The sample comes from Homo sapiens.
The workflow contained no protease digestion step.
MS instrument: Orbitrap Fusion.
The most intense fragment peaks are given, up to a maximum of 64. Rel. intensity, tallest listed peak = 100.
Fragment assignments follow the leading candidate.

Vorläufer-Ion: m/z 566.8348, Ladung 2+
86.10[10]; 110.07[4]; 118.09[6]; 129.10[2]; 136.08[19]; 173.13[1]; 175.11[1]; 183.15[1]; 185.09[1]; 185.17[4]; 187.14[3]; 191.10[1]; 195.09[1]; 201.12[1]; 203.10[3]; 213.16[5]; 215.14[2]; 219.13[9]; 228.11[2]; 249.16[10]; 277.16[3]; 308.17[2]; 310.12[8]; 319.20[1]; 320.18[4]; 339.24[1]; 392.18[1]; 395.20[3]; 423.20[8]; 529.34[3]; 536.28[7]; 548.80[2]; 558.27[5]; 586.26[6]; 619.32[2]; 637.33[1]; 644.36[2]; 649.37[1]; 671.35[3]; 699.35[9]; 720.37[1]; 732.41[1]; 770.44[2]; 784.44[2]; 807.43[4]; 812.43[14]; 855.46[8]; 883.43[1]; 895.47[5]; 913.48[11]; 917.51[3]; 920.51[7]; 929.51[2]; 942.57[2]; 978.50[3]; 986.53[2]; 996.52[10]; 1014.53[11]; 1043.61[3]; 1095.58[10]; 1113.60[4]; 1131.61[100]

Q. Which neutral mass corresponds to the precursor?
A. 1131.655 Da. Working: subtract the proton mass 1.00728 from the m/z, then multiply by 2.

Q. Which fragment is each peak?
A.
191.10  y2+ +TA
319.20  y3+ +K
529.34  y5+ +PI
644.36  y6+ +D
807.43  y7+ +Y
920.51  y8+ +I
213.16  b2+ +VL
942.57  b8+
1043.61  b9+ +T
185.17  a2+
86.10  L/I immonium
136.08  Y immonium

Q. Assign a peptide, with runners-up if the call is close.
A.
1) VLIYDPIKTA, 99%
Likely co-fragmented peptide: YLDGHLITTV [z=2] - y1+ 118.09, y2+ 219.13, b2+ 277.16, y3+ 320.18, b3+ 392.18, b5+ 586.26, b6+ 699.35, b7+ 812.43, y8+ 855.46, b8+ 913.48, b9+ 1014.53